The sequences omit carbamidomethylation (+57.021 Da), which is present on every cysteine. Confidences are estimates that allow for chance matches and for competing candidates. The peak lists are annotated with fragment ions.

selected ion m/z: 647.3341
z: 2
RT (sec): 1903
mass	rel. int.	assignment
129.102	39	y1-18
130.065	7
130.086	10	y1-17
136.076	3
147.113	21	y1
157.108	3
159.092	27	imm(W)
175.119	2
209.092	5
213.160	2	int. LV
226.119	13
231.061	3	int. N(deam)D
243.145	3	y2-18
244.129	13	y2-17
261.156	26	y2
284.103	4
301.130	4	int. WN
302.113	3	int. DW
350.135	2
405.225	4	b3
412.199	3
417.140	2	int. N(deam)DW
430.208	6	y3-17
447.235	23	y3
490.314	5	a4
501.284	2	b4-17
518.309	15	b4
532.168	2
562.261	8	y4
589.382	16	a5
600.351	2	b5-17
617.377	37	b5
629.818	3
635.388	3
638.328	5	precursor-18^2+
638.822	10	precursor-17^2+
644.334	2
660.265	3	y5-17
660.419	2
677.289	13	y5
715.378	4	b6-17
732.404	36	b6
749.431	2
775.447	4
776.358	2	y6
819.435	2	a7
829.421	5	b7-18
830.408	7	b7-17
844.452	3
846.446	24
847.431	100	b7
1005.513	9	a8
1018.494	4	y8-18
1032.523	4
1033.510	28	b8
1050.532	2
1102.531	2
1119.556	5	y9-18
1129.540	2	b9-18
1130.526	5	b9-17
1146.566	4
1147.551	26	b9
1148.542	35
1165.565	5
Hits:
- RTFLVN(deam)DWNK, probability 0.99
Share of listed intensity explained: 79%
Bond coverage: 7 of 9
Taxon: Flavobacterium johnsoniae
Order taken from the database: R1-F3

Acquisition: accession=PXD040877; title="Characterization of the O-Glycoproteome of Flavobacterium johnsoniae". Biological source: Flavobacterium johnsoniae UW101. Enzymatic digestion was performed using trypsin. Measured on Orbitrap Fusion Lumos.